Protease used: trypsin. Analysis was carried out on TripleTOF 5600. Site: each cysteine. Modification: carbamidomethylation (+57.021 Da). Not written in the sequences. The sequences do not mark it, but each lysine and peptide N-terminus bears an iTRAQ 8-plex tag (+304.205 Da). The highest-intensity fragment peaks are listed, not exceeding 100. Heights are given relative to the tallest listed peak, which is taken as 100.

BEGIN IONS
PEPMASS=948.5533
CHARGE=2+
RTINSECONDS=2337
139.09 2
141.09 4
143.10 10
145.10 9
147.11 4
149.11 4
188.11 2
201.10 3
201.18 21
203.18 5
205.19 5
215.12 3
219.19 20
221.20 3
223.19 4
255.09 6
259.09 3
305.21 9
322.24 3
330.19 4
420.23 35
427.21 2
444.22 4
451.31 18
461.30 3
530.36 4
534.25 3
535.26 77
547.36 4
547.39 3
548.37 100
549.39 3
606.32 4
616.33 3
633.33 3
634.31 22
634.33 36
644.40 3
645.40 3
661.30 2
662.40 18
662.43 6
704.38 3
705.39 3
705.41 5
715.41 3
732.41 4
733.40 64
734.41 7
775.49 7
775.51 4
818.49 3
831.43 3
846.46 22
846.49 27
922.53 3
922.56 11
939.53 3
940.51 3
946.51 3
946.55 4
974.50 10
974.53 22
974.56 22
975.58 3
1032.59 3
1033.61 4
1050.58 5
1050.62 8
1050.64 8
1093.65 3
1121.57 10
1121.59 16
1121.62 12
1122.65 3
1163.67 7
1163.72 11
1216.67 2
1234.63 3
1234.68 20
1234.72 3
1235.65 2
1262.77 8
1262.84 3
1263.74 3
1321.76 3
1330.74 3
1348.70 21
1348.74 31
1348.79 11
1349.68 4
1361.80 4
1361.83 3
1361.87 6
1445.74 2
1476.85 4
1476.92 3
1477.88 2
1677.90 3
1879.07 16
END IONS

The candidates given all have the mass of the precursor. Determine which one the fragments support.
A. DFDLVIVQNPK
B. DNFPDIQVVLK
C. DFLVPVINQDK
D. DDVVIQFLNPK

Candidate D.

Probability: 99%
Fragment matches: 305.21: whole tag, 420.23: b1, 451.31: y1, 535.26: b2, 548.37: y2, 616.33: b3-H2O, 634.33: b3, 644.40: y3-H2O, 662.40: y3, 733.40: b4, 775.49: y4, 846.49: b5, 922.56: y5, 939.53: parent-H2O^2, 974.56: b6, 1033.61: y6-NH3, 1050.62: y6, 1121.62: b7, 1163.72: y7, 1216.67: b8-H2O, 1234.68: b8, 1262.77: y8, 1330.74: b9-H2O, 1348.74: b9, 1361.83: y9, 1476.85: y10